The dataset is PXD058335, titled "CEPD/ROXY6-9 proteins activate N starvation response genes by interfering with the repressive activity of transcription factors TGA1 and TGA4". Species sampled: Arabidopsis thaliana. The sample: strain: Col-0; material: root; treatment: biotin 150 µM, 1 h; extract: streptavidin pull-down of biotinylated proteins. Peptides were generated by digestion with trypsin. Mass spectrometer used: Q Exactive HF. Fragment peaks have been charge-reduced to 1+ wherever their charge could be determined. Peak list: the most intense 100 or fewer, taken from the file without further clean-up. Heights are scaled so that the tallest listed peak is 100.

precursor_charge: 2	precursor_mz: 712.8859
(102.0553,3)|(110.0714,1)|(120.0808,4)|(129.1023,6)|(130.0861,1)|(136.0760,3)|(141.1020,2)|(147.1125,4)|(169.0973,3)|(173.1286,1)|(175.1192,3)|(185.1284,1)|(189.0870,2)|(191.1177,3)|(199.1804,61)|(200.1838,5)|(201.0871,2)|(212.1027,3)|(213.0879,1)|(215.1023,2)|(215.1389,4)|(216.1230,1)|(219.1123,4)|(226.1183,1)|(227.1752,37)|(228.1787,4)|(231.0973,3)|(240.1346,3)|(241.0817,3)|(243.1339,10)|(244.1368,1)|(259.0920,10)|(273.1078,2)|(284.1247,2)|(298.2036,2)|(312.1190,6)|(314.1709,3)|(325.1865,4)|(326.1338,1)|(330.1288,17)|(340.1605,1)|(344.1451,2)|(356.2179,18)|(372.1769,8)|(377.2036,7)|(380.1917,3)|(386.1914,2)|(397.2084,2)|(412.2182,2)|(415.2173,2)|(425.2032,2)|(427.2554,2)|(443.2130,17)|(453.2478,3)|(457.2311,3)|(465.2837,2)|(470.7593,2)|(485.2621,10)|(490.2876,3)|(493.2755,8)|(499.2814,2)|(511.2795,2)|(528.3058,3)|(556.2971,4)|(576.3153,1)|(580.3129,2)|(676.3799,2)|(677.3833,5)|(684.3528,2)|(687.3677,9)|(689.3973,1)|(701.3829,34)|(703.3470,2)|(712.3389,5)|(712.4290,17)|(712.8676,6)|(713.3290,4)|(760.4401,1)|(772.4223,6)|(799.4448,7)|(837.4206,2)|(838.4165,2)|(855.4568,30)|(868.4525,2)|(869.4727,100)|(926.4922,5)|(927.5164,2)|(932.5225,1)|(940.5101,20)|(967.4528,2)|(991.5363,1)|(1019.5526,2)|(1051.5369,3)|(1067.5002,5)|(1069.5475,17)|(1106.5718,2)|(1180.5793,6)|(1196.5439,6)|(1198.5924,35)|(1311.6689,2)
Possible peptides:
- IIEEAPAPNISE[Methyl]K (prob. 0.90)
Modifications: methylation on E12
Calculated mass: 1423.7559 Da
Precursor mass error: +1.0 ppm
Bond coverage: 10 of 12
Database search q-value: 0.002
Residues the ladder does not order: P8-N9, S11-E12
Ion assignments: 147.1125: y1+, 377.2036: y3+, 490.2876: y4+, 701.3829: y6+, 772.4223: y7+, 869.4727: y8+, 940.5101: y9+, 470.7593: y9++, 1069.5475: y10+, 1198.5924: y11+, 1311.6689: y12+, 227.1752: b2+, 356.2179: b3+, 485.2621: b4+, 556.2971: b5+, 129.1023: y1-H2O+, 130.0861: y1-NH3+, 684.3528: y6-NH3+, 1051.5369: y10-H2O+, 1180.5793: y11-H2O+, 199.1804: a2+, 528.3058: a5+, 141.1020: int. AP-CO, 169.0973: int. AP, 201.0871: int. EA, 212.1027: int. PN, 213.0879: int. SE[Methyl]-H2O, 215.1389: int. IE-CO, 231.0973: int. SE[Methyl], 240.1346: int. APA, 241.0817: int. EE-H2O, 243.1339: int. IE, 259.0920: int. EE, 312.1190: int. EEA-H2O, 325.1865: int. PNI, 330.1288: int. EEA, 372.1769: int. IEE, 380.1917: int. PAPN, 412.2182: int. PNIS, 443.2130: int. IEEA, 493.2755: int. PAPNI, 580.3129: int. PAPNIS, 102.0553: immonium E, 200.1838: a2+ 13C, 228.1787: b2+ 13C, 244.1368: int. IE 13C